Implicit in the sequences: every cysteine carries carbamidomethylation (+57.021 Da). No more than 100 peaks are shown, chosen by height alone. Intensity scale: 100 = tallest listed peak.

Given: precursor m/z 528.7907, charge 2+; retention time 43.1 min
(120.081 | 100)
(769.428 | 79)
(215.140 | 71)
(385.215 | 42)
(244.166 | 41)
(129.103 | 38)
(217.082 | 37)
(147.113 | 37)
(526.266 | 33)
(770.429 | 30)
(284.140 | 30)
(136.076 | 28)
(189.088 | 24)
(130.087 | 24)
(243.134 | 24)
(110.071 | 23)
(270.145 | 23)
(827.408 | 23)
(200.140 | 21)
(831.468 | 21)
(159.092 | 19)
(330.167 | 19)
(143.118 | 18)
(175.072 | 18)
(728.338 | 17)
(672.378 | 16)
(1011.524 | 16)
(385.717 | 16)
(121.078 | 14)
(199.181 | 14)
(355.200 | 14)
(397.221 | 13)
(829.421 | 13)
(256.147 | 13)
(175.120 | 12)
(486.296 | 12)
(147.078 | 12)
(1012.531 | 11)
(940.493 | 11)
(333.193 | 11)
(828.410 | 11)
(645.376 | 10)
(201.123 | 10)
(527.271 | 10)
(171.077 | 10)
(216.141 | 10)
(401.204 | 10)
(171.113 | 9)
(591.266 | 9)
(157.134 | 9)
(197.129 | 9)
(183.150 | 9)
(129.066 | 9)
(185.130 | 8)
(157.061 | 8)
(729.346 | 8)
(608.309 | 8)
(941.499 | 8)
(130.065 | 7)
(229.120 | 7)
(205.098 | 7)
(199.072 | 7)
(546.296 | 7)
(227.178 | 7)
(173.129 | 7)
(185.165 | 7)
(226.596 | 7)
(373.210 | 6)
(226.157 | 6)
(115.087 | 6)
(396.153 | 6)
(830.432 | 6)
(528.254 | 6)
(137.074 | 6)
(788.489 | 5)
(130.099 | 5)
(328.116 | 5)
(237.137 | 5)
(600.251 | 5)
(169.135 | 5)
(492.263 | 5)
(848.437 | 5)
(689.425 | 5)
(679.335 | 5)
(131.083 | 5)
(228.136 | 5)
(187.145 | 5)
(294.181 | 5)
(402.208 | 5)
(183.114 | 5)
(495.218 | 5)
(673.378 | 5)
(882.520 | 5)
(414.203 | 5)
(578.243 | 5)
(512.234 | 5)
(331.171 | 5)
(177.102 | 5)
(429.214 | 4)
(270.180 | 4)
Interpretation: SSLPWIEPK
Probability correct: 99%
Modified residues: none
Molecular formula: C50H77N11O14
Calculated mass: 1055.5651 Da
Precursor error: +1.6 ppm
Intensity explained: 34%
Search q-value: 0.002
Measured neutral mass: 1055.567 Da
Cleavage: one end was not made by the enzyme
Order taken from the database: none
Peak labels:
129.103 → y1-H2O
130.087 → y1-NH3
147.078 → a2
147.113 → y1
157.061 → b2-H2O
159.092 → immonium W
175.072 → b2
226.157 → y2-H2O
244.166 → y2
270.145 → b3-H2O
355.200 → y3-H2O
373.210 → y3
385.215 → b4
429.214 → internal-WIE
486.296 → y4
526.266 → internal-PWIE
527.271 → internal-PWIE isotope
672.378 → y5
673.378 → y5 isotope
769.428 → y6
770.429 → y6 isotope
882.520 → y7

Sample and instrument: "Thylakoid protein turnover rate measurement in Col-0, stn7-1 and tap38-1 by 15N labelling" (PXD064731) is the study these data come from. Derived from Arabidopsis thaliana. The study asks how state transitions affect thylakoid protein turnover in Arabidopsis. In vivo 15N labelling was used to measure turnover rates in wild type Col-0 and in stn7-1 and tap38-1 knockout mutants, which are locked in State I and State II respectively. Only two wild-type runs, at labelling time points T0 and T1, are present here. Conditions of this sample: strain: Col-0; genotype: wild type; treatment: 15N metabolic labelling. Proteolytic enzyme: trypsin. The fragmentation method was HCD, and the measurements were made on Orbitrap Exploris 240.